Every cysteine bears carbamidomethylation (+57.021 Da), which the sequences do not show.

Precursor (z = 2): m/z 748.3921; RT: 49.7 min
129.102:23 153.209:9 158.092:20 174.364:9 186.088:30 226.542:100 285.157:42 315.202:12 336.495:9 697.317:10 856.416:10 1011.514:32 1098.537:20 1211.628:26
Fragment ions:
y3 315.202
y10 1011.514
y11 1098.537
y12 1211.628
b2 186.088
b3 285.157
y1-H2O 129.102
a2 158.092
Possible sequences:
1) NAVLSPDGVNVDPAK - 0.90
PTMs: none
Molecular formula: C64H106N18O23
Monoisotopic mass: 1494.7678 Da
Precursor error: +1.2 ppm
Share of listed intensity explained: 58%
Backbone bonds with an ion: 5 of 14
Observed mass: 1494.770 Da
Order not fixed by the main ion series: N1-A2, P6-D12, P13-K15

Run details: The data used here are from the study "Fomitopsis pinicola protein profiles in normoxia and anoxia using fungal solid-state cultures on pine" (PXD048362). Material from Fomitopsis pinicola was analysed. Digestion protease: trypsin. Which instrument? Orbitrap Exploris 480.